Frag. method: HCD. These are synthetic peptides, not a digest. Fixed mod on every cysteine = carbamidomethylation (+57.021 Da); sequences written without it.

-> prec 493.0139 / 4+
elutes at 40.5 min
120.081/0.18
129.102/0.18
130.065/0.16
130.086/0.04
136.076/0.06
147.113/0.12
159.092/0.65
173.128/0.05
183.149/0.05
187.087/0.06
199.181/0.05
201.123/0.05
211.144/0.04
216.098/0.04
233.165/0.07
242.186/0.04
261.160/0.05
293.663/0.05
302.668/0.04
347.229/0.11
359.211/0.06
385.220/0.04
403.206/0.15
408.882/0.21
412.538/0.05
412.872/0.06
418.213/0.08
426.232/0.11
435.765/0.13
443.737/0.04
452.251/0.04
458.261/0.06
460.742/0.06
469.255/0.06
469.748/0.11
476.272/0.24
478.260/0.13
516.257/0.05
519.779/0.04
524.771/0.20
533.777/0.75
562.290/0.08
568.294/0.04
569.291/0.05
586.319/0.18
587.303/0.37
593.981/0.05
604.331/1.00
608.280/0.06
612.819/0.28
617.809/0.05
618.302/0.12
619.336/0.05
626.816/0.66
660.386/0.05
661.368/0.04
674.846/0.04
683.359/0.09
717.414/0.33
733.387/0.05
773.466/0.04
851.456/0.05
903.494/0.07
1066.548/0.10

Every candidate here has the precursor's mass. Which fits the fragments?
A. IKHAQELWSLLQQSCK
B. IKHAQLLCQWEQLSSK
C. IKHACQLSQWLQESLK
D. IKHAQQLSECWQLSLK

C, peptide IKHACQLSQWLQESLK.

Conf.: 99%
Matched peaks:
147.113 → y1
347.229 → y3
476.272 → y4
604.331 → y5
302.668 → y5^2+
717.414 → y6
359.211 → y6^2+
903.494 → y7
452.251 → y7^2+
242.186 → b2
851.456 → b7
426.232 → b7^2+
469.748 → b8^2+
1066.548 → b9
533.777 → b9^2+
626.816 → b10^2+
418.213 → b10^3+
683.359 → b11^2+
129.102 → y1-H2O
130.086 → y1-NH3
458.261 → y4-H2O
586.319 → y5-H2O
587.303 → y5-NH3
293.663 → y5-H2O^2+
443.737 → y7-NH3^2+
460.742 → b8-H2O^2+
524.771 → b9-H2O^2+
617.809 → b10-H2O^2+
618.302 → b10-NH3^2+
674.846 → b11-NH3^2+
173.128 → int(LS-CO)
201.123 → int(LS)
216.098 → int(SQ)
159.092 → immonium W